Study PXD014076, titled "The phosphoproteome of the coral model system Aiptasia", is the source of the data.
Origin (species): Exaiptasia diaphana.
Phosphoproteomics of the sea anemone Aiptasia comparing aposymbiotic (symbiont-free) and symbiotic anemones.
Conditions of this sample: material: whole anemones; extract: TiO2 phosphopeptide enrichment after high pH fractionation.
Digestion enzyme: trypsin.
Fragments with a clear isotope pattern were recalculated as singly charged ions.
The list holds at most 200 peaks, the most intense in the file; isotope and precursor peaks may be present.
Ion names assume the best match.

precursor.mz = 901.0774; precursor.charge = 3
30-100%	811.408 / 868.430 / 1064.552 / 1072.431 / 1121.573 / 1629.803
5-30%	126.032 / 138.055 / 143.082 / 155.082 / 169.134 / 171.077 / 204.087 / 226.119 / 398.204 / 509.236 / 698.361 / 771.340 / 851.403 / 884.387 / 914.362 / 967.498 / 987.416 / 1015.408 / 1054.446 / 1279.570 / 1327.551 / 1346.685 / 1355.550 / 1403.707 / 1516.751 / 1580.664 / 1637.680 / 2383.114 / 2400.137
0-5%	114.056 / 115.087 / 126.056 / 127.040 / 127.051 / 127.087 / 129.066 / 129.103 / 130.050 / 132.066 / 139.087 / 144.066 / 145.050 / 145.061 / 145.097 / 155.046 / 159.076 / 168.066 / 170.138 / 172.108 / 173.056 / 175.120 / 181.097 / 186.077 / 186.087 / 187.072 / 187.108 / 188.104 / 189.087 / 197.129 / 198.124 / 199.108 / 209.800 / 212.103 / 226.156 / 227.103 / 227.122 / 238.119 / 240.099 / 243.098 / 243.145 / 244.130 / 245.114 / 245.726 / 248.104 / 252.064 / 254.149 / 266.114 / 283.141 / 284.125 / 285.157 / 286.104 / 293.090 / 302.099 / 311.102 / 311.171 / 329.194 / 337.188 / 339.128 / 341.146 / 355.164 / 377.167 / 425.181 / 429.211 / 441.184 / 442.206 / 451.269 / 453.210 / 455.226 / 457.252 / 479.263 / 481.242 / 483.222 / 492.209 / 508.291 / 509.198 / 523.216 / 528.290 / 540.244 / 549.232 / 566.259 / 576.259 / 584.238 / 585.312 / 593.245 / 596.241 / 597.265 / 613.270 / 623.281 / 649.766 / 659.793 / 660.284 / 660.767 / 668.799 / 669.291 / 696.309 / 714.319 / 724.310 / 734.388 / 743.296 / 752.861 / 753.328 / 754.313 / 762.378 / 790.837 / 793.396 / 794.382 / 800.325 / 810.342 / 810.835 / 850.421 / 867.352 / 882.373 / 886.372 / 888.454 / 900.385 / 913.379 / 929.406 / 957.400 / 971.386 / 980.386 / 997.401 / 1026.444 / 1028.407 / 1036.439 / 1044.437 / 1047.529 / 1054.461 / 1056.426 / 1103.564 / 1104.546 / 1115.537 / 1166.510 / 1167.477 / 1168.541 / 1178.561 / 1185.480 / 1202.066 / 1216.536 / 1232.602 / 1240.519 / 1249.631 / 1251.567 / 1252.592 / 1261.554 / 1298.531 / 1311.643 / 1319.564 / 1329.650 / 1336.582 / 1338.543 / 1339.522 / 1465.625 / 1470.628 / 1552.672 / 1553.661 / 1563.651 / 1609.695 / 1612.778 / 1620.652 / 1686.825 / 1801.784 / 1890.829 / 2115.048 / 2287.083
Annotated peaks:
127.09	int. GP-CO
129.07	int. GA
143.08	int. P[+15.9949]G-CO
145.06	a2
155.05	b2-H2O
155.08	int. GP
159.08	int. TG
169.13	int. PV-CO
170.14	int. PV-CO M+1
171.08	int. P[+15.9949]G
173.06	b2
175.12	y1
186.09	int. QG
187.07	int. GE
197.13	int. PV
198.12	int. PQ-CO
199.11	int. P[+15.9949]P[+15.9949]-CO
226.12	int. PQ
227.10	int. P[+15.9949]P[+15.9949]
227.12	int. PQ M+1
243.10	int. EP[+15.9949]
254.15	int. GPV
283.14	int. GPQ
284.13	int. GP[+15.9949]P[+15.9949]
286.10	int. P[+15.9949]GD
302.10	b3
311.17	int. GPVG
329.19	y3
341.15	int. GP[+15.9949]P[+15.9949]G
355.16	int. P[+15.9949]P[+15.9949]GA
442.21	int. P[+15.9949]GDR
453.21	int. P[+15.9949]GPQG
457.25	y4
479.26	int. PQGPV
483.22	int. P[+15.9949]P[+15.9949]GAQ
509.24	int. P[+15.9949]P[+15.9949]GPQ
528.29	y5
540.24	int. P[+15.9949]P[+15.9949]GAQG
566.26	int. P[+15.9949]P[+15.9949]GPQG
584.24	b12-H2O(2+)
585.31	y6
593.25	b12(2+)
613.27	int. P[+15.9949]GDRGN
649.77	b13(2+)
698.36	y7
743.30	b7
790.84	b16(2+)
794.38	y8-NH3
800.33	b8
810.34	b17-H2O(2+)
811.41	y8
851.40	y9-NH3
868.43	y9
886.37	a9
914.36	b9
967.50	y10
987.42	a10
997.40	b10-H2O
1015.41	b10
1044.44	a11
1047.53	y11-NH3
1064.55	y11
1072.43	b11
1104.55	y12-NH3
1115.54	y23(2+)
1121.57	y12
1167.48	b12-H2O
1185.48	b12
1232.60	y13-NH3
1249.63	y13
1298.53	b13
1327.55	a14
1329.65	y14-NH3
1346.69	y14
1355.55	b14
1403.71	y15
1516.75	y16
1552.67	a16
1580.66	b16
1609.70	a17
1612.78	y17-NH3
1620.65	b17-NH3
1629.80	y17
1637.68	b17
1686.83	y18
1890.83	b20
2115.05	y22
2287.08	y24
2383.11	y25-NH3
2400.14	y25
Proposed peptides:
1) DGEP[+15.9949]GDRGNTGP[+15.9949]P[+15.9949]GPQGPVGP[+15.9949]P[+15.9949]GAQGPR	favoured
Neutral mass: 2700.210 Da